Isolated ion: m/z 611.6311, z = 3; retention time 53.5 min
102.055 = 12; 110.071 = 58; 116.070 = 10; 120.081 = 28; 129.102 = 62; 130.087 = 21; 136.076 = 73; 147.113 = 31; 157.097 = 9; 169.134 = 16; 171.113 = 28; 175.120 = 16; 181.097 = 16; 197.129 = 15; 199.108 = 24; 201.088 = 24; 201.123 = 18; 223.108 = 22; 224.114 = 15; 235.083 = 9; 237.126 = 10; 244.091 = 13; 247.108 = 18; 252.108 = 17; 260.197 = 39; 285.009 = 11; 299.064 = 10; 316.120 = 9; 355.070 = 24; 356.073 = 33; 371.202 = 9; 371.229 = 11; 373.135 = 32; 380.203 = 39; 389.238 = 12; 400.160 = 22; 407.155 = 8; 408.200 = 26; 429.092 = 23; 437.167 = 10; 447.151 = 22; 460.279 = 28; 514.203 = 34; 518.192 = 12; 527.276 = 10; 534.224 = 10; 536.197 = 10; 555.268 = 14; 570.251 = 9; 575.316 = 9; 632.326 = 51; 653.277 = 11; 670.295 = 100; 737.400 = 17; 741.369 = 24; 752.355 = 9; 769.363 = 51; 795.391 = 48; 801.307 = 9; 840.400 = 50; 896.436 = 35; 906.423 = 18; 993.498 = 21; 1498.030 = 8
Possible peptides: {"GVNHFDVAPTYGDAELK": 0.99}
Modifications: none; Mass error: -1.4 ppm; Explained intensity: 74%; Bond coverage: 13 of 16; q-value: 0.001; Order taken from the database: G1-V2, N3-H4, G12-D13
Assigned peaks: 102.055 -> immonium E, 110.071 -> immonium H, 120.081 -> immonium F, 129.102 -> a(2), 130.087 -> y(1)-NH3, 136.076 -> immonium Y, 147.113 -> y(1), 157.097 -> b(2), 171.113 -> internal-VA, 181.097 -> internal-PT-H2O, 199.108 -> internal-PT, 201.088 -> internal-AE, 224.114 -> internal-NH-CO, 244.091 -> internal-GDA, 252.108 -> internal-NH, 260.197 -> y(2), 371.229 -> y(3)-H2O, 373.135 -> internal-GDAE, 380.203 -> a(4), 389.238 -> y(3), 400.160 -> internal-HFD, 407.155 -> internal-YGDA, 408.200 -> b(4), 437.167 -> internal-TYGD, 460.279 -> y(4), 514.203 -> internal-NHFD, 527.276 -> a(5), 534.224 -> internal-PTYGD, 555.268 -> b(5), 632.326 -> y(6), 670.295 -> b(6), 741.369 -> a(7), 769.363 -> b(7), 795.391 -> y(7), 840.400 -> b(8), 896.436 -> y(8), 993.498 -> y(9)

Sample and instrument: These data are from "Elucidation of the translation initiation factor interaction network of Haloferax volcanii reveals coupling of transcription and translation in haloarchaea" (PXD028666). The analysed material came from Haloferax volcanii. The study maps the protein-protein interaction network of archaeal translation initiation factors and RNA polymerase subunits in Haloferax volcanii. N-terminally His6-tagged baits were overproduced in deletion or wild-type strains, affinity isolated under high salt, and co-isolated proteins identified by LC-MS/MS, with DHFR-overproducing and empty-vector strains as negative controls, in three biological replicates. Conditions of this sample: material: cytoplasmic extract, nickel affinity eluate; extract: His6-tag co-affinity isolation, tryptic digest. The peptides come from proteins digested with trypsin. These are HCD spectra acquired on LTQ Orbitrap Velos.